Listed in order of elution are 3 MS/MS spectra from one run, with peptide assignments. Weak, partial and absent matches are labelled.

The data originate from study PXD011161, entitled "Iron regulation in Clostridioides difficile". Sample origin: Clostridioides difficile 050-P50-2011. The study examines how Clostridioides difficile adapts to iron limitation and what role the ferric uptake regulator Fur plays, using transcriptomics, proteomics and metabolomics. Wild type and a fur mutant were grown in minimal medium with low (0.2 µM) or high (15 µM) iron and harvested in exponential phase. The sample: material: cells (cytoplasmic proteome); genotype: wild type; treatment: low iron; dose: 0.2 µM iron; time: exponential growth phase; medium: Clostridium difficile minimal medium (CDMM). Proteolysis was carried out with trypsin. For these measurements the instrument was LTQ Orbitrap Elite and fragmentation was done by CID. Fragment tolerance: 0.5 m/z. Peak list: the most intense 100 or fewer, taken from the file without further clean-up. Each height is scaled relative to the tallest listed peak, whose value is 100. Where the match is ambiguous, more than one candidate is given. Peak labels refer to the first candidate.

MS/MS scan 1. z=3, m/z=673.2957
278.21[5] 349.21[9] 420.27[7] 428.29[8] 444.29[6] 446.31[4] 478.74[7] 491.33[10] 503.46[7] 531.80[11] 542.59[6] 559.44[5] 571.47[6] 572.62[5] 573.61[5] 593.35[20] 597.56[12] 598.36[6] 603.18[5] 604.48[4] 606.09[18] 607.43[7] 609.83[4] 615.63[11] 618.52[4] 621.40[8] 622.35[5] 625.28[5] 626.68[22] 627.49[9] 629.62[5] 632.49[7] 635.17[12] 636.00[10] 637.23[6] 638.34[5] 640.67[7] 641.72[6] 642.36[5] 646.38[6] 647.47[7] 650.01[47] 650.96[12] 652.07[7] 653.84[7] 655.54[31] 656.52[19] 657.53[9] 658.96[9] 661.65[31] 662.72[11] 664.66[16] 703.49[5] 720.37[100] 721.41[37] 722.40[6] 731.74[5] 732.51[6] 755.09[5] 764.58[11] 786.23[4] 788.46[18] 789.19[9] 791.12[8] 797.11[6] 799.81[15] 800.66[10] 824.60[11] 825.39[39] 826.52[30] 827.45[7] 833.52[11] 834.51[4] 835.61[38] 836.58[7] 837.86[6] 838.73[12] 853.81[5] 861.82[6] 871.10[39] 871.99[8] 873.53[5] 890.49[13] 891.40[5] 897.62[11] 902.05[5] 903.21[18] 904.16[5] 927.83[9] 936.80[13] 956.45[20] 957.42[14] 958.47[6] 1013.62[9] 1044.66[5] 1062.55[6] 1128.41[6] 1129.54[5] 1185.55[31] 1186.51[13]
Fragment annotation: 278.21 y2 | 349.21 y3 | 420.27 y4 | 491.33 y5 | 503.46 y10^2+ | 531.80 y11^2+ | 593.35 b12^2+ or a6 | 597.56 y12^2+ | 621.40 b6 | 650.01 b13^2+ | 720.37 y7 | 721.41 y7 M+1 | 764.58 b15^2+ | 799.81 b16^2+ or y16^2+ | 825.39 b8 | 833.52 y8 | 834.51 y8 M+1 | 835.61 b17^2+ | 871.10 b18^2+ | 890.49 y9 | 891.40 y9 M+1 | 956.45 b9 | 957.42 b9 M+1 | 1062.55 y11 | 1128.41 b11 | 1129.54 b11 M+1 | 1185.55 b12 | 1186.51 b12 M+1
What it could be:
- EN[Ammonia-loss]GHTVGFMGDGINDAAAMK - about even, 45%

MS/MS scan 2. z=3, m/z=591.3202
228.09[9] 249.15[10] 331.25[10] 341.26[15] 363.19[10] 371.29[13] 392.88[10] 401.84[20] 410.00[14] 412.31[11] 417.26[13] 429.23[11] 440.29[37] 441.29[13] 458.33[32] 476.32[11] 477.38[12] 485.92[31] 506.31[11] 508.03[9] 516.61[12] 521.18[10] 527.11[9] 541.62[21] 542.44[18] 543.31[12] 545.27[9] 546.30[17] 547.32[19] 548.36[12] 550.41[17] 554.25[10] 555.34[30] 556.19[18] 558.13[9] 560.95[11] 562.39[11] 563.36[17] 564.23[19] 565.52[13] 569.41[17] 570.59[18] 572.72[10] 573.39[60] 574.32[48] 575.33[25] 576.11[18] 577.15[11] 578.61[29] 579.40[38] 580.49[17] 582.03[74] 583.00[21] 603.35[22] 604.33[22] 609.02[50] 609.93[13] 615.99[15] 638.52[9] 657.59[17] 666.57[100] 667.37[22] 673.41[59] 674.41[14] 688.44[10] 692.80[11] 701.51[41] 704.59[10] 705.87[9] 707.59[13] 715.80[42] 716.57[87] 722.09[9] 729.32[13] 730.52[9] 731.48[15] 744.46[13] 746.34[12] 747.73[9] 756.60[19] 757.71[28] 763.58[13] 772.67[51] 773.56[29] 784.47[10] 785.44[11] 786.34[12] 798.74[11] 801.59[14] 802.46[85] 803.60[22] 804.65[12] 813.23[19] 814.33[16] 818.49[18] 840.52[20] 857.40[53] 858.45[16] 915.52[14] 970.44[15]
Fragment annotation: 371.29 b4 | 429.23 b9^2+ | 458.33 y8^2+ | 485.92 b10^2+ | 550.41 b11^2+ | 615.99 y11^2+ | 673.41 y6 | 674.41 y6 M+1 | 701.51 y13^2+ | 744.46 b8 | 802.46 y7 | 803.60 y7 M+1 | 857.40 b9 | 858.45 b9 M+1 | 915.52 y8 | 970.44 b10
What it could be:
- ASVLGNSDIIEN[Deamidated]GQLIK - highly likely, 95%

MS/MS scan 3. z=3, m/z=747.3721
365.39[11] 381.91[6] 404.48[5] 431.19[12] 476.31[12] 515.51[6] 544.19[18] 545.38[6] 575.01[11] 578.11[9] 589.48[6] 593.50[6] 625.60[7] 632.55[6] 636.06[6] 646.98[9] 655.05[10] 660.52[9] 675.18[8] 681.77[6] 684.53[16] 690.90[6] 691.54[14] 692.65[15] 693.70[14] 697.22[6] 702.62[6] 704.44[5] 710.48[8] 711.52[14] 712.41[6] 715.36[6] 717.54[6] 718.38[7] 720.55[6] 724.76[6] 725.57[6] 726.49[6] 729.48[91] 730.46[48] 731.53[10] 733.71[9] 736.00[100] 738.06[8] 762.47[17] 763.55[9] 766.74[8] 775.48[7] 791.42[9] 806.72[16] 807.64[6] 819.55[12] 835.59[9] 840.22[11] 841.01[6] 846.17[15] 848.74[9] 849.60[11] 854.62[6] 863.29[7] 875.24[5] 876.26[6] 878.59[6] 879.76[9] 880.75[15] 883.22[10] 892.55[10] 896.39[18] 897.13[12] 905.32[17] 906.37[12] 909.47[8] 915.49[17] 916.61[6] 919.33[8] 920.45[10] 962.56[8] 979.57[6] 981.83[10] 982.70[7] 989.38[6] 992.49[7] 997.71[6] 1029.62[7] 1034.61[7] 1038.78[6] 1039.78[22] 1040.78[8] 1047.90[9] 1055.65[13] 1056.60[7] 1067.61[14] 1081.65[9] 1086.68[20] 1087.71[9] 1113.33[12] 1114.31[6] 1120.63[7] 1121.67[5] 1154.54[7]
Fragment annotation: 365.39 y7^2+ | 476.31 y4 | 544.19 y10^2+ | 578.11 b11^2+ | 593.50 y11^2+ | 632.55 y6 | 711.52 y7-H2O | 729.48 y7 | 730.46 y7 M+1 | 854.62 y16^2+ | 883.22 b17^2+ | 892.55 b9 | 905.32 y17^2+ | 915.49 y8 | 916.61 y8 M+1 | 1029.62 y9 | 1047.90 b20^2+ | 1055.65 b10 | 1056.60 b10 M+1 | 1086.68 y10 | 1087.71 y10 M+1 | 1154.54 b11
What it could be:
- FNGLTGSSQYVGNWPGVTVEK - almost certain, 99%